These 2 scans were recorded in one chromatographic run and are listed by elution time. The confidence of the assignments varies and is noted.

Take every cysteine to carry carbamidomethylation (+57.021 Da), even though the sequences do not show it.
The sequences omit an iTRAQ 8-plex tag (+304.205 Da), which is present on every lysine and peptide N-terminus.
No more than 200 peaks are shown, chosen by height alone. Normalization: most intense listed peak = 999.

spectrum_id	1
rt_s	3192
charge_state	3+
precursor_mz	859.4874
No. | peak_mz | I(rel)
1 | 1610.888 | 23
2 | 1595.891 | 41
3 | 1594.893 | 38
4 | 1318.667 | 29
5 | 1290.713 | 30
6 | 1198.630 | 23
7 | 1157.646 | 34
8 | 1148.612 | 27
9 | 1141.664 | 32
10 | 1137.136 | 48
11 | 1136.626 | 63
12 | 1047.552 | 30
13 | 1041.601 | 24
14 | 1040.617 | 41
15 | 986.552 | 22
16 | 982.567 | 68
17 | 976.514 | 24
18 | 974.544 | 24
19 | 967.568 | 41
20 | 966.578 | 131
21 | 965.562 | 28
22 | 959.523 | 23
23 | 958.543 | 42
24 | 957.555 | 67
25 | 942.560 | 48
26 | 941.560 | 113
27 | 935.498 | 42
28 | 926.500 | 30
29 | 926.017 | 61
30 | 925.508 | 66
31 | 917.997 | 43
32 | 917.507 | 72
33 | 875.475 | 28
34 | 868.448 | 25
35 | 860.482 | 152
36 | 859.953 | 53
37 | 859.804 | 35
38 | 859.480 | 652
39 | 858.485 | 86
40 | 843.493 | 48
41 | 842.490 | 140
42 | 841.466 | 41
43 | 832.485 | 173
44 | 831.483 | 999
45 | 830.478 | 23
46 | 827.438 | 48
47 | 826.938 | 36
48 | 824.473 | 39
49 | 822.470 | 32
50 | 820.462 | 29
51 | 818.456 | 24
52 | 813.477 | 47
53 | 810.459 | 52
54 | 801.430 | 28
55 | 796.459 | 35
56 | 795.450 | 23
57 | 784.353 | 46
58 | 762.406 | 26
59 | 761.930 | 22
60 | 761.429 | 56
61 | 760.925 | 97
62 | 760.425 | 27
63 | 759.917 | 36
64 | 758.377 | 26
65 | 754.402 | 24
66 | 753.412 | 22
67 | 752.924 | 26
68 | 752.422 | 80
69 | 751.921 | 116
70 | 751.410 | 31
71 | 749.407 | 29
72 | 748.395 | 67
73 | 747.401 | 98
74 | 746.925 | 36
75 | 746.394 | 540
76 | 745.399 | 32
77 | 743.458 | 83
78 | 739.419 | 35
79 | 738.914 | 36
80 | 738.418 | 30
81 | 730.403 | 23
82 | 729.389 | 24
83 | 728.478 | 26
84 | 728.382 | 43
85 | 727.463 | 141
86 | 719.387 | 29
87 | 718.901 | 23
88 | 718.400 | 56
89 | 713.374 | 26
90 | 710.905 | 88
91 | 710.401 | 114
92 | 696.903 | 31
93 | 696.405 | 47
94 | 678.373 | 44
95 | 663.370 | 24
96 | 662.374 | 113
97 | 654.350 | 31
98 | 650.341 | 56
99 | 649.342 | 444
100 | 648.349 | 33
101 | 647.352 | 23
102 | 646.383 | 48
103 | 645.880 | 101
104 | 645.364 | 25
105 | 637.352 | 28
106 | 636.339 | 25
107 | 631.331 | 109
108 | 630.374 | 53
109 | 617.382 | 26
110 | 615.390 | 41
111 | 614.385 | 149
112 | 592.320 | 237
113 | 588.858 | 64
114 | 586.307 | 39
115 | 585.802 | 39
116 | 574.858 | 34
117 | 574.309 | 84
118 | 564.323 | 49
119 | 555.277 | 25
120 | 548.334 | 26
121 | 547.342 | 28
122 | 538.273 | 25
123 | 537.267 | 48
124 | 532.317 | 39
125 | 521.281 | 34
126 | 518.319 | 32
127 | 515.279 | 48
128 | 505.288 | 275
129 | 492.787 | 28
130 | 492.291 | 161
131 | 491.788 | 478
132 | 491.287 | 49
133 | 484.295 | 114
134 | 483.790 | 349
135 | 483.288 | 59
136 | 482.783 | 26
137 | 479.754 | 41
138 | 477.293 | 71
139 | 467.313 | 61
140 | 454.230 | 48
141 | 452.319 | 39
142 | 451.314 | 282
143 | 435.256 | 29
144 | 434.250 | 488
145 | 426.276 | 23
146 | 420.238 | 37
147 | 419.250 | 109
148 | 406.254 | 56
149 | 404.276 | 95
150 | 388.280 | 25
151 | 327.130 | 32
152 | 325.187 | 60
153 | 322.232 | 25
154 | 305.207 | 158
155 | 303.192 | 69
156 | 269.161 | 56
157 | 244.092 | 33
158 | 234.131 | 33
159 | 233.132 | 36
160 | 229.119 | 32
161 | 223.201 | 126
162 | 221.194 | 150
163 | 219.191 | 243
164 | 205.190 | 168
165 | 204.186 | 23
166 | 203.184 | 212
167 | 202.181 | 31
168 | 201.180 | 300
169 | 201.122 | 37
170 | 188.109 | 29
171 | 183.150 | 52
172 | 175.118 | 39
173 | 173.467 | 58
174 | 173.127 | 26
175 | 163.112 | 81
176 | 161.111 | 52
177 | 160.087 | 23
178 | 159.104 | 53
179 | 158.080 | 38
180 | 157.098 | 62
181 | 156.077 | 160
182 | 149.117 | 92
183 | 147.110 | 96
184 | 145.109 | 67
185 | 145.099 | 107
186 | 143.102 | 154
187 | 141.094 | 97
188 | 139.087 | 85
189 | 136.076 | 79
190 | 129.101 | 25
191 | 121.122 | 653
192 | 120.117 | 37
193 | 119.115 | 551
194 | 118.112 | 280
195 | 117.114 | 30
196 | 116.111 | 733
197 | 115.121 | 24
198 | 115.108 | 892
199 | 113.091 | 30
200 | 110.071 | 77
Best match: unassigned

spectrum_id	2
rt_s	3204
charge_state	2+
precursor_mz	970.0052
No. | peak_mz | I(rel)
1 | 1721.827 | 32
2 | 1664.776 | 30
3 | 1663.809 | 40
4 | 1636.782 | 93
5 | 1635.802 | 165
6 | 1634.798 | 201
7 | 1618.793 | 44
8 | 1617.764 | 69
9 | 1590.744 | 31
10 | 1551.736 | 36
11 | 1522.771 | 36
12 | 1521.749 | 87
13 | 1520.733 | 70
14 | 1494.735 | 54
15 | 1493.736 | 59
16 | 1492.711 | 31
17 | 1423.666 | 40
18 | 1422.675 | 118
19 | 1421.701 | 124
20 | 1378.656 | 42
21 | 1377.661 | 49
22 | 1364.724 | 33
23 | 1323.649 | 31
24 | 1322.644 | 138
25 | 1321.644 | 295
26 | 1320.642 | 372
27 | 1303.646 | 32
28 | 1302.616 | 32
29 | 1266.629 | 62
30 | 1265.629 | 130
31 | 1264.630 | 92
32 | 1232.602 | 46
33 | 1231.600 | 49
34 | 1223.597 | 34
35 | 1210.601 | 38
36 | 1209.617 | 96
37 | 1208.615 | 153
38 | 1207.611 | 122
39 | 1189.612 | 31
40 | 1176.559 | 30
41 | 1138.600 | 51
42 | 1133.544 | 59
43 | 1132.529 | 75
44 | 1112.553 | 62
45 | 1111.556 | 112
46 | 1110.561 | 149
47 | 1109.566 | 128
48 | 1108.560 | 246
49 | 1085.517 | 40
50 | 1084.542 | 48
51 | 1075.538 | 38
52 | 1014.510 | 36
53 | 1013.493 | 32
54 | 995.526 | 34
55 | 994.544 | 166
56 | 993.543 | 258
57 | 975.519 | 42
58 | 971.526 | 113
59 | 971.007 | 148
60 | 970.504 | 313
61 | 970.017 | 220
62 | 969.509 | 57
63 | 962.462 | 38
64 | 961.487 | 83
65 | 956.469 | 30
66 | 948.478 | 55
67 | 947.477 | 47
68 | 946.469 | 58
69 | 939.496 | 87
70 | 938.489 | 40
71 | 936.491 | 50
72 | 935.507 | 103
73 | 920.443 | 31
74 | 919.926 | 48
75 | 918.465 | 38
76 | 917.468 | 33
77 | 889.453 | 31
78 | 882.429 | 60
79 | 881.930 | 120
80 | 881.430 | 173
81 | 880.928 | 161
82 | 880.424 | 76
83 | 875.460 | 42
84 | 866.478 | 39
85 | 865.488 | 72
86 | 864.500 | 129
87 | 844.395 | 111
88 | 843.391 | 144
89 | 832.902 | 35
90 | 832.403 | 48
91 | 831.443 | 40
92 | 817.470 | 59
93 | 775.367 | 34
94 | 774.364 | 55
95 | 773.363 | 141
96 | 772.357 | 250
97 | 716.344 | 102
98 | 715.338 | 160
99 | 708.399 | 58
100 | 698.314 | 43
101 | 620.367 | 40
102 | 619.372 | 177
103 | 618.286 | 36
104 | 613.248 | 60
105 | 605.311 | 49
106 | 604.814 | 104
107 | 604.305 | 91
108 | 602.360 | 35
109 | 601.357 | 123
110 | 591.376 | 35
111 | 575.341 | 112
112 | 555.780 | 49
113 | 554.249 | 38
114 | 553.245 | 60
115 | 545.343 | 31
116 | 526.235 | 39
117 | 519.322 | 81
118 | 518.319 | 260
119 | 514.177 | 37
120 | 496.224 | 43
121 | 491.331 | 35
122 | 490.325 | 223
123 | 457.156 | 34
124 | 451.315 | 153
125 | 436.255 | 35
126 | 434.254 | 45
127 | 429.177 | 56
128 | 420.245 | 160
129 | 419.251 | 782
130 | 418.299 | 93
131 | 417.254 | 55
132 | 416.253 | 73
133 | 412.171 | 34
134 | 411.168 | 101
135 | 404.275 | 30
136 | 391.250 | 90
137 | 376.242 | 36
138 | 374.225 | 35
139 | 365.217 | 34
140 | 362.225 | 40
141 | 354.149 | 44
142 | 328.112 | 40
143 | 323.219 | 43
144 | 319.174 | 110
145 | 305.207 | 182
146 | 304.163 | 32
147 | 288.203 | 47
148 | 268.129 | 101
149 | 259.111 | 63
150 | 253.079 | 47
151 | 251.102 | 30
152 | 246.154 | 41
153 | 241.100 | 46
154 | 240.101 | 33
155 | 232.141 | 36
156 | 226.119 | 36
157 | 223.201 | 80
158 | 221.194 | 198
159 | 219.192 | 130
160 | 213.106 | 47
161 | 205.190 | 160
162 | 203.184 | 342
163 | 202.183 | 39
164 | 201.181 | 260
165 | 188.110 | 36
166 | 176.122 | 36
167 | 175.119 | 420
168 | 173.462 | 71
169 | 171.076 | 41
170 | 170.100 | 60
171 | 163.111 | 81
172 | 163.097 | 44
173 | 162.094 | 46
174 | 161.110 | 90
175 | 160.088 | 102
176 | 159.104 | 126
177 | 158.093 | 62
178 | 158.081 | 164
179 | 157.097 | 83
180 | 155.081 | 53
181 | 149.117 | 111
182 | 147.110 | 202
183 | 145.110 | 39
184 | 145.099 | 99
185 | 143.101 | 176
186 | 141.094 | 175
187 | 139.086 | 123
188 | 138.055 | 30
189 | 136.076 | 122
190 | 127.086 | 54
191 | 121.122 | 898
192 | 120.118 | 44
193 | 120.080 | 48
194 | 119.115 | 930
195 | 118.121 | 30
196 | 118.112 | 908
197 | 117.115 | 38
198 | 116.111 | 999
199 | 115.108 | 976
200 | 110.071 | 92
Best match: NVTPDDEGVYSVIAR
Estimated confidence: very strong
Could also be: none
Peak labels:
175.119 → y1
246.154 → y2
545.343 → y5
708.399 → y6
864.500 → y8
993.543 → y9
1108.560 → y10
1223.597 → y11
1320.642 → y12
1421.701 → y13
1520.733 → y14
419.251 → b1
518.319 → b2
619.372 → b3
831.443 → b5
946.469 → b6
1132.529 → b8
1231.600 → b9
158.093 → y1-NH3
975.519 → y9-H2O
1302.616 → y12-H2O
601.357 → b3-H2O
1377.661 → b10-NH3
490.325 → a2
591.376 → a3
961.487 → p-NH3 2+
328.112 → PDD internal
457.156 → PDDE internal
514.177 → PDDEG internal
136.076 → imm. Y
115.108 → tag reporter
116.111 → tag reporter
117.115 → tag reporter
118.112 → tag reporter
118.121 → tag reporter
119.115 → tag reporter
120.118 → tag reporter
121.122 → tag reporter
176.122 → y1 M+1
491.331 → a2 M+1
519.322 → b2 M+1
602.360 → b3-H2O M+1
947.477 → b6 M+1
948.478 → b6 M+2
994.544 → y9 M+1
1109.566 → y10 M+1
1110.561 → y10 M+2
1111.556 → y10 M+3
1232.602 → b9 M+1
1321.644 → y12 M+1
1322.644 → y12 M+2
1323.649 → y12 M+3
1378.656 → b10-NH3 M+1
1521.749 → y14 M+1

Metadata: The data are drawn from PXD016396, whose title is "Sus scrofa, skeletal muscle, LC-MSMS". Sample origin: Sus scrofa domesticus. The sample: run type: fraction series; strain: Duroc x Landrace x Large White crossbred; material: longissimus dorsi skeletal muscle; multiplexed diets: control (1.31% lysine), lysine deficiency (0.83% lysine), lysine rescue, pooled reference; fraction: 10. The protein sample was treated with trypsin for digestion. Run on Orbitrap Fusion, fragmented with HCD.